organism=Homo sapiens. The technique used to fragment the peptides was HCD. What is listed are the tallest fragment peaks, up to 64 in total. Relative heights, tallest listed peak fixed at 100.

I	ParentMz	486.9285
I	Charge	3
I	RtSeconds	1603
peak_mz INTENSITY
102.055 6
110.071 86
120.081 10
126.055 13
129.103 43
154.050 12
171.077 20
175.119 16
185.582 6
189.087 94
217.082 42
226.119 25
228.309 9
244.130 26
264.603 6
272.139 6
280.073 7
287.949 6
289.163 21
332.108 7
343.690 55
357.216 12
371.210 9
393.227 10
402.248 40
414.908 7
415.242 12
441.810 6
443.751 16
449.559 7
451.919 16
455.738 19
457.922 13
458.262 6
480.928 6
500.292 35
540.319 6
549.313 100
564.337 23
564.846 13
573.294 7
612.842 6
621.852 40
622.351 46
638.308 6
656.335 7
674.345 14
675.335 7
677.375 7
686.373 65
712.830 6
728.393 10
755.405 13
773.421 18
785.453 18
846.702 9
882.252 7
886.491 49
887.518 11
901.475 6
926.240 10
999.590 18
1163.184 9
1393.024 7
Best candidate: SEDKITVHFINR
Assignment confidence: very high, 99%
Runners-up: none
Mods: none
Bond coverage: 11 of 11
Protein match: Adrenodoxin, mitochondrial (FDX1, P10109)
Protein's organism: Homo sapiens
Observed mass: 1457.764 Da
Residues whose order the peaks leave open: none
What each peak is:
102.055: imm(E)
110.071: imm(H)
120.081: imm(F)
175.119: y1
189.087: a2
217.082: b2
244.130: internal-DK
272.139: y2-17
289.163: y2
332.108: b3
343.690: y5^2+
357.216: internal-DKI
393.227: y6^2+
402.248: y3
443.751: y7^2+
455.738: b8^2+
457.922: y11^3+
458.262: internal-DKIT
480.928: precursor-18^3+
500.292: y8^2+
549.313: y4
564.337: y9^2+
573.294: b5
612.842: y10-18^2+
621.852: y10^2+
622.351: y10^2+ 13C
656.335: b6-18
674.345: b6
677.375: y11-18^2+
686.373: y5
755.405: b7-18
785.453: y6
886.491: y7
999.590: y8